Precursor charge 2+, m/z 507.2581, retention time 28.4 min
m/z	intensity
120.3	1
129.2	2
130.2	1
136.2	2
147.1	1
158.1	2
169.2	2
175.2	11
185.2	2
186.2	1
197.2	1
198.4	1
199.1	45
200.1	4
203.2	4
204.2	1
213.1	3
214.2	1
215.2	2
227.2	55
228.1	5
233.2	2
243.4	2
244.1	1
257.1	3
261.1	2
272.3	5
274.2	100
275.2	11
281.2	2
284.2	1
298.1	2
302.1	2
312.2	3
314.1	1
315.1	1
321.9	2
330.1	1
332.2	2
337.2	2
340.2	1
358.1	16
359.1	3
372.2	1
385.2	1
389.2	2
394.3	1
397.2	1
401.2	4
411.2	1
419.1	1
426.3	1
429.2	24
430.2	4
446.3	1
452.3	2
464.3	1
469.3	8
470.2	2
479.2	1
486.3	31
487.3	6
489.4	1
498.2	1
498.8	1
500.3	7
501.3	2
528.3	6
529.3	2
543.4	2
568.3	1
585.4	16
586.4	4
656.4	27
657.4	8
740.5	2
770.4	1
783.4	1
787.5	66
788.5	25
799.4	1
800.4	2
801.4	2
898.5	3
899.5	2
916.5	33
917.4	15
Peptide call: PEMAVPDVR (confidence 99%)
PTMs: none | Formula: C43H72N12O14S | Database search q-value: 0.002 | Protein: Periaxin (Prx, O55103) | Stretches of unproven order: P6-D7
What each peak is: [(274.2, "y2"), (787.5, "y7"), (227.2, "b2"), (199.1, "a2"), (916.5, "y8"), (486.3, "y4"), (656.4, "y6"), (788.5, "y7 13C"), (429.2, "b4"), (585.4, "y5"), (358.1, "b3"), (917.4, "y8 13C"), (175.2, "y1"), (469.3, "y4-NH3"), (657.4, "y6 13C"), (500.3, "a5"), (528.3, "b5"), (487.3, "y4 13C"), (430.2, "b4 13C"), (586.4, "y5 13C"), (401.2, "a4"), (257.1, "y2-NH3"), (898.5, "y8-H2O"), (359.1, "b3 13C"), (470.2, "y4-NH3 13C"), (529.3, "b5 13C")]

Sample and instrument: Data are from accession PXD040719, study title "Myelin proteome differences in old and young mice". The sample was taken from Mus musculus. Conditions of this sample: strain: C57BL/6J; material: sciatic nerve myelin fraction (pooled nerves); extract: myelin isolated by sucrose gradient ultracentrifugation. Protease used: trypsin. Note that the data were acquired on Orbitrap Fusion Lumos with HCD fragmentation. The fragment scans are low resolution (about ±0.5 m/z).